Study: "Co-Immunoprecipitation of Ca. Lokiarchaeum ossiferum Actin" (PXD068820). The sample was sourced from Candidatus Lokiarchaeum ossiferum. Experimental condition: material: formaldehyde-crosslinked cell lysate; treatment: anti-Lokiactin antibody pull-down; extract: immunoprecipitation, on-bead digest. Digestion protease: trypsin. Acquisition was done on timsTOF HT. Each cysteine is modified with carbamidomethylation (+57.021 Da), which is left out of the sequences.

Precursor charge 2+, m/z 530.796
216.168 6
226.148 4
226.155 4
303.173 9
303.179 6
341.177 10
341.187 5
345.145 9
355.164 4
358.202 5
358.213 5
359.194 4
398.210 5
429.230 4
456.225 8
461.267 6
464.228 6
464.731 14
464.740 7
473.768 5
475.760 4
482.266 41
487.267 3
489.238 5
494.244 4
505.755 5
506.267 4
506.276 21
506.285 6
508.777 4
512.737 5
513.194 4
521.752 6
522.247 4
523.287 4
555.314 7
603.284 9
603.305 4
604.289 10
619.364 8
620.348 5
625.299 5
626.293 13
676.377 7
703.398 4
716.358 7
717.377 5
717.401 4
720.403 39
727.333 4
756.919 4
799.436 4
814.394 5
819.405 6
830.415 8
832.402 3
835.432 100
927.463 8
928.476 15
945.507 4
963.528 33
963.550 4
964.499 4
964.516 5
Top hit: PKDTLMISR
Match confidence: 0.99
Alternative assignments: nothing close
Mods: none
Calculated mass: 1059.5747 Da
Matched intensity: 47%
Cleavages seen: 6 of 8
Observed mass: 1059.577 Da
Residues whose order the peaks leave open: M6-I7, S8-R9
Peak identities: 506.276 = y4, 619.364 = y5 +L, 720.403 = y6 +T, 835.432 = y7 +D, 963.528 = y8 +K, 482.266 = y8 2+, 226.155 = b2 +PK, 341.187 = b3 +D, 555.314 = b5 +TL, 799.436 = b7 +MI, 358.213 = y3-NH3, 945.507 = y8-H2O